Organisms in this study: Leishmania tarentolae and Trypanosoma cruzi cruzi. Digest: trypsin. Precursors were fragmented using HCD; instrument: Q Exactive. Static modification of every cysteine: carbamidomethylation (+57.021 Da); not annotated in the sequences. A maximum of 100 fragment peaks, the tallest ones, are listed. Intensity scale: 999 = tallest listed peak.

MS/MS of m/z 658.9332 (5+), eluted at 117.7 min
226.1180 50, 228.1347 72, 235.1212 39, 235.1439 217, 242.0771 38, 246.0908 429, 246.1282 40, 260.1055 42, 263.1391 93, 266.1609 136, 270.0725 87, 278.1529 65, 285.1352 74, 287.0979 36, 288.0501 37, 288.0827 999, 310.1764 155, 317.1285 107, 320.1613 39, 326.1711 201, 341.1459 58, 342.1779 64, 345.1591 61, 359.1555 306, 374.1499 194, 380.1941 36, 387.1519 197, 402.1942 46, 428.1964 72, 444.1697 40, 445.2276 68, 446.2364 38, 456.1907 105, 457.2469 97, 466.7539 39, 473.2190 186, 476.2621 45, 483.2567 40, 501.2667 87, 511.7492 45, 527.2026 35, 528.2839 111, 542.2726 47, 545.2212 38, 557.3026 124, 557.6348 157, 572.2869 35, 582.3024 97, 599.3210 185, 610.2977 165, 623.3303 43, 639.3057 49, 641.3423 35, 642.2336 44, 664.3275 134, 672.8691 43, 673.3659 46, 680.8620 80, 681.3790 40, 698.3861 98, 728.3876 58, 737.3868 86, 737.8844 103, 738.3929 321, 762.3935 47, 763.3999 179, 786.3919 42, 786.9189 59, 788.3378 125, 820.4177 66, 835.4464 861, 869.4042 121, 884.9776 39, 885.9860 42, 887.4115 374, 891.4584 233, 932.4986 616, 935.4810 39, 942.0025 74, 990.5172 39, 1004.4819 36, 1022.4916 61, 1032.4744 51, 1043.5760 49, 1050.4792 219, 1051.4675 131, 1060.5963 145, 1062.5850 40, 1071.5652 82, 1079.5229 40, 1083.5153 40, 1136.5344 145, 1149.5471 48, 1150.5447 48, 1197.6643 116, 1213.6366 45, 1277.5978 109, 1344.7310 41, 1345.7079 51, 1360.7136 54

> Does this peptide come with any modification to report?
Yes, the peptide has deamidation on N1.

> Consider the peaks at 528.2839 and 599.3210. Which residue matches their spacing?
Here the gap is 71.0371, a match for alanine (A) with its residue mass of 71.0371.

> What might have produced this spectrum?
1. N(deam)GDVGTDKVYVGAMNVPVEFHKPHVAAFYK [98%]

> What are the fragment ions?
310.1764 y(2)
457.2469 y(3)
528.2839 y(4)
599.3210 y(5)
698.3861 y(6)
835.4464 y(7)
932.4986 y(8)
466.7539 y(8)++
1060.5963 y(9)
1197.6643 y(10)
1344.7310 y(11)
672.8691 y(11)++
737.3868 y(12)++
786.9189 y(13)++
557.3026 y(14)+++
884.9776 y(15)++
942.0025 y(16)++
1071.5652 y(19)++
288.0827 b(3)
387.1519 b(4)
444.1697 b(5)
545.2212 b(6)
788.3378 b(8)
887.4115 b(9)
1050.4792 b(10)
1149.5471 b(11)
1277.5978 b(13)
639.3057 b(13)++
582.3024 y(5)-NH3
1043.5760 y(9)-NH3
728.3876 y(12)-H2O++
270.0725 b(3)-H2O
527.2026 b(6)-H2O
642.2336 b(7)-H2O
869.4042 b(9)-H2O
1032.4744 b(10)-H2O
359.1555 a(4)
228.1347 int. VGA
235.1212 int. PH
235.1439 int. VY-CO
246.0908 int. MN
260.1055 int. GAM
263.1391 int. VY
266.1609 int. HK
285.1352 int. FH
317.1285 int. AMN
320.1613 int. YVG
326.1711 int. PVE
345.1591 int. MNV
374.1499 int. GAMN
476.2621 int. PHVAA
542.2726 int. EFHK
610.2977 int. PVEFH
623.3303 int. PHVAAF
738.3929 int. PVEFHK
557.6348 y(14)+++ 13C
673.3659 y(11)++ 13C
737.8844 y(12)++ 13C
1150.5447 b(11) 13C